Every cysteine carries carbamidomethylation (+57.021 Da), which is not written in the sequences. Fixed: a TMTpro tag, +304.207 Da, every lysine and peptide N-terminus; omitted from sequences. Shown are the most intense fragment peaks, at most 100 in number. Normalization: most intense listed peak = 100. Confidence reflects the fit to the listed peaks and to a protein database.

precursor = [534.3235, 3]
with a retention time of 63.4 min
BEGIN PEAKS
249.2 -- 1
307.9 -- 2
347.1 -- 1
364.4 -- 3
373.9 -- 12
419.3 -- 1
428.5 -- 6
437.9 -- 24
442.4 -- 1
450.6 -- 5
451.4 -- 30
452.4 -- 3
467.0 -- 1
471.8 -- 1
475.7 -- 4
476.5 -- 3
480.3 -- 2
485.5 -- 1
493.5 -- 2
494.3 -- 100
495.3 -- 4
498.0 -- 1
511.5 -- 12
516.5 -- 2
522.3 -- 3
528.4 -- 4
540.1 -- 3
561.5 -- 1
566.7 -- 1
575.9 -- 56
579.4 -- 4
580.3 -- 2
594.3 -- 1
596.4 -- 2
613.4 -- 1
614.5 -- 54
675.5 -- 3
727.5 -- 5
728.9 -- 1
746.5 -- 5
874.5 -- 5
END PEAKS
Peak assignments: y1 451.4 | y2 614.5 | y2++ 307.9 | y3 727.5 | y3++ 364.4 | y4++ 428.5 | b3 675.5 | b4 746.5 | b4++ 373.9 | b5 874.5 | b5++ 437.9 | b6++ 494.3 | b7++ 575.9 | y1 M+1 452.4
ID: LQEAQLYK
Estimated confidence: high, 99%
Calculated monoisotopic mass: 1599.9481 Da; Bonds covered: 5 of 7; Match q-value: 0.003; Organism: Homo sapiens

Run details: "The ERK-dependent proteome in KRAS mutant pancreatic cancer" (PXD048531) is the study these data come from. The analysed material came from Homo sapiens. Experimental condition: material: cultured cells; health: pancreatic ductal adenocarcinoma (KRAS mutant); extract: total peptides (global proteome); multiplexed conditions: SCH772984 1 uM vs vehicle (DMSO), 1 h and 24 h; fraction: 8. Proteins were digested with trypsin. Which instrument and fragmentation? Orbitrap Fusion Lumos and CID. MS2 resolution: low (0.5 m/z tolerance).